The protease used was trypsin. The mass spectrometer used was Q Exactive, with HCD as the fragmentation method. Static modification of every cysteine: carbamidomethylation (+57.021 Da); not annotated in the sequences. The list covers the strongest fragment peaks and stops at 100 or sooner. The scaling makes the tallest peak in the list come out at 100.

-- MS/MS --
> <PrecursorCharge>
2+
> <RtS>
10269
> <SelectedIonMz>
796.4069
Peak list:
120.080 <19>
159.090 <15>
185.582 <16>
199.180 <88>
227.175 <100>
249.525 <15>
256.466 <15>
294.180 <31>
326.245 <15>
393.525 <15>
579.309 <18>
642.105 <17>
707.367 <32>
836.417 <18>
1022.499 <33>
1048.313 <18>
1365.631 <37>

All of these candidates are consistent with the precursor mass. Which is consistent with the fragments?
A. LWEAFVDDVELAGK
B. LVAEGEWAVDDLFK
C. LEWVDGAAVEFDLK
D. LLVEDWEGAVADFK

It's D: LLVEDWEGAVADFK. b and y ions with a match: 0 for A, 1 for B, 0 for C and 8 for D.

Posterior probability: 0.99
Labelled peaks: 294.18: y2; 579.31: y5; 707.37: y7; 836.42: y8; 1022.50: y9; 1365.63: y12; 227.18: b2; 326.25: b3; 199.18: a2; 120.08: Imm-F; 159.09: Imm-W